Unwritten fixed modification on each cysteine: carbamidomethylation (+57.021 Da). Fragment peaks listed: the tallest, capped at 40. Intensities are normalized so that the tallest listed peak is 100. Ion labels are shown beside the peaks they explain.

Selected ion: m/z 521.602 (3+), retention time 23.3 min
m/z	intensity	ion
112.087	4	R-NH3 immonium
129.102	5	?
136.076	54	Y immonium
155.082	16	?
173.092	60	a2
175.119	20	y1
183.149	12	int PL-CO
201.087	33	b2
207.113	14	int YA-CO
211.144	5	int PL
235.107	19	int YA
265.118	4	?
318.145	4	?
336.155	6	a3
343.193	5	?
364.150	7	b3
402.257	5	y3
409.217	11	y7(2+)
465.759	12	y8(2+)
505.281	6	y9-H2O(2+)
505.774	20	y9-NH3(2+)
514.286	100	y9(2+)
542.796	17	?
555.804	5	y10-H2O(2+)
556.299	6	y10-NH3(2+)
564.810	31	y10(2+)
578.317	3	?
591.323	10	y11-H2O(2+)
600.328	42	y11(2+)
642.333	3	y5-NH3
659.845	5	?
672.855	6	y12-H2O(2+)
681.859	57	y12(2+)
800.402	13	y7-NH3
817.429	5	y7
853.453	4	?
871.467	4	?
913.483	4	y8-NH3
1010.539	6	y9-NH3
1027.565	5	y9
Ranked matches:
  AEYATPLGTQEARR, 99%
Modifications: none | Elemental formula: C66H107N21O23 | Calculated monoisotopic mass: 1561.7849 Da | Intensity explained: 90% | Bonds covered: 8 of 13 | Order taken from the database: A1-E2, G8-E11, A12-R13

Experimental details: Conditions of this sample: run type: standard. Fragmentation: HCD. The peptides are synthetic standards.